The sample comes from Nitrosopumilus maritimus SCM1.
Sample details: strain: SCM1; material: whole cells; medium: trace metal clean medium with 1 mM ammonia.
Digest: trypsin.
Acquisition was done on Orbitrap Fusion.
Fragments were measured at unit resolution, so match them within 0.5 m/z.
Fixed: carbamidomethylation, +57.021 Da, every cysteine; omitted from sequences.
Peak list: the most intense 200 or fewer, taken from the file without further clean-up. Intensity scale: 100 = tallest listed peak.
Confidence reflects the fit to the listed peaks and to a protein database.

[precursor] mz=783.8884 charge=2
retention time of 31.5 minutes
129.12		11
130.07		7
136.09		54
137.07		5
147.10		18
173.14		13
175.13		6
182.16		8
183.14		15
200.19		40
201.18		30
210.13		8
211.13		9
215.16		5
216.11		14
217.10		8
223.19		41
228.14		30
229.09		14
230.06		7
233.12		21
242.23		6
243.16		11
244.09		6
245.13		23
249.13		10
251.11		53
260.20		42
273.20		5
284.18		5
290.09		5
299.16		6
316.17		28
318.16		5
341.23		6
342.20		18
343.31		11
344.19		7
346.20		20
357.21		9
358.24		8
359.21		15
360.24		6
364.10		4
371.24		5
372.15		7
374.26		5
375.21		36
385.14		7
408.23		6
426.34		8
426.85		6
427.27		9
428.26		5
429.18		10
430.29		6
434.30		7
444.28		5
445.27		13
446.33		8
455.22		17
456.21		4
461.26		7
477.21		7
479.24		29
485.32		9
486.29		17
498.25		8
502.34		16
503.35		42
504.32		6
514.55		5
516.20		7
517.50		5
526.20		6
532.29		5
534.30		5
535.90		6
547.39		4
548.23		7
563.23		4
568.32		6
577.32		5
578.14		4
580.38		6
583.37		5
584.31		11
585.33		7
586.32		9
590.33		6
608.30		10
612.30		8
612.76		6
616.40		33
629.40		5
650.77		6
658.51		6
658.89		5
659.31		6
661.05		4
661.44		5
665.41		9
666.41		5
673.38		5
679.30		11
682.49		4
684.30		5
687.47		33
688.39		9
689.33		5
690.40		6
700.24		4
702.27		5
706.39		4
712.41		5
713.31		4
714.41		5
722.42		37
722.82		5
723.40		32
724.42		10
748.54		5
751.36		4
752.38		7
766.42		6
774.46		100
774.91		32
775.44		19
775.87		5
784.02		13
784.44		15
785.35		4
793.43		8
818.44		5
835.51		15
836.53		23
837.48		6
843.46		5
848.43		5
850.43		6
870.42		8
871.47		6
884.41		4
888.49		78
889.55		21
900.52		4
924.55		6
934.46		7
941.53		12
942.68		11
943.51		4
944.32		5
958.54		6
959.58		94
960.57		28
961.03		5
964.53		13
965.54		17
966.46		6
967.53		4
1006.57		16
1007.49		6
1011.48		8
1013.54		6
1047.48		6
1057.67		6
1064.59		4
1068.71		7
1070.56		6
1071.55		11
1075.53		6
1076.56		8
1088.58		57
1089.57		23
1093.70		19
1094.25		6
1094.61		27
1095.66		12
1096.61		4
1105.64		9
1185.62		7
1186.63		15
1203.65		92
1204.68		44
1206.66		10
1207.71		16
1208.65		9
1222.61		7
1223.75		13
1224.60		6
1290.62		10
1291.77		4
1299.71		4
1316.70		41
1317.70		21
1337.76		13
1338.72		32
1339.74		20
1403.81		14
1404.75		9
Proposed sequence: YSLDEANSALQDLK (confident)
PTMs: none | Molecular formula: C67H107N17O26 | Monoisotopic mass: 1565.7573 Da | Backbone bonds with an ion: 13 of 13 | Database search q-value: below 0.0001 | Organism: Nitrosopumilus maritimus | Order taken from the database: none
Ion assignments: 129.12 -> y1-H2O; 147.10 -> y1; 223.19 -> a2; 233.12 -> b2-H2O; 242.23 -> y2-H2O; 243.16 -> y2-NH3; 251.11 -> b2; 260.20 -> y2; 346.20 -> b3-H2O; 357.21 -> y3-H2O; 375.21 -> y3; 461.26 -> b4-H2O; 479.24 -> b4; 485.32 -> y4-H2O; 486.29 -> y4-NH3; 503.35 -> y4; 504.32 -> y4 13C; 580.38 -> a5; 590.33 -> b5-H2O; 608.30 -> b5; 616.40 -> y5; 679.30 -> b6; 687.47 -> y6; 688.39 -> y6 13C; 774.46 -> y7; 774.91 -> prec-H2O++; 793.43 -> b7; 888.49 -> y8; 889.55 -> y8 13C; 934.46 -> b9-NH3; 941.53 -> y9-H2O; 959.58 -> y9; 960.57 -> y9 13C; 1047.48 -> b10-NH3; 1064.59 -> b10; 1070.56 -> y10-H2O; 1071.55 -> y10-NH3; 1088.58 -> y10; 1089.57 -> y10 13C; 1185.62 -> y11-H2O; 1186.63 -> y11-NH3; 1203.65 -> y11; 1204.68 -> y11 13C; 1290.62 -> b12-NH3; 1291.77 -> b12-NH3 13C; 1299.71 -> y12-NH3; 1316.70 -> y12; 1317.70 -> y12 13C; 1403.81 -> y13; 1404.75 -> y13 13C